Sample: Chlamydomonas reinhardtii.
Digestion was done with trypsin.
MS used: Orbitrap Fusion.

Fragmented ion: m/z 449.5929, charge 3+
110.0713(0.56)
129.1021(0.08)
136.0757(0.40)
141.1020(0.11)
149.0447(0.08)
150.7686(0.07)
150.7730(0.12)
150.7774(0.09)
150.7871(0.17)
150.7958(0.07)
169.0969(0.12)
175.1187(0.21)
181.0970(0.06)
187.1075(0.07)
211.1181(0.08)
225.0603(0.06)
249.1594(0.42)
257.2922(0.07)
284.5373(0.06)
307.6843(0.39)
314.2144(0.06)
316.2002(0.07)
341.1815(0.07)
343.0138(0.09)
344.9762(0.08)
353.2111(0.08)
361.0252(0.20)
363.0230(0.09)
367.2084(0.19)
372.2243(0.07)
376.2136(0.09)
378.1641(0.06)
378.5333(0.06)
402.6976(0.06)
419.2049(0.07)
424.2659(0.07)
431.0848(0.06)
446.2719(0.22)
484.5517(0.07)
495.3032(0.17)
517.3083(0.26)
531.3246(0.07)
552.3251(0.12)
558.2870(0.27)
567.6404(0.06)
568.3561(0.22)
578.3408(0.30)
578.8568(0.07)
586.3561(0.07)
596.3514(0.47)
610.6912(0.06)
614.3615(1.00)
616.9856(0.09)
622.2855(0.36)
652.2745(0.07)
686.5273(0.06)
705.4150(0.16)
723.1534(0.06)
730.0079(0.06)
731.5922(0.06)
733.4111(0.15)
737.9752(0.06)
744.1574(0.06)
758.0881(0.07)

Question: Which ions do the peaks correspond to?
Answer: 175.1187: y1 +R, 446.2719: y4 +TAV, 517.3083: y5 +A, 614.3615: y6 +P, 307.6843: y6^2, 376.2136: y7^2 +H, 424.2659: b4, 495.3032: b5 +A, 596.3514: b6 +T, 733.4111: b7 +H, 367.2084: b7^2, 578.3408: b6-H2O, 568.3561: a6, 705.4150: a7, 141.1020: int(PA-CO), 169.0969: int(PA), 341.1815: int(PAAT), 110.0713: Imm-H

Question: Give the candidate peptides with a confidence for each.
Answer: RVPAATHPATAVR [0.99]

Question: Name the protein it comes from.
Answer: Armadillo repeat-containing protein 6 (CHLRE_07g343850v5, A0A2K3DKS4), residues 303 to 315.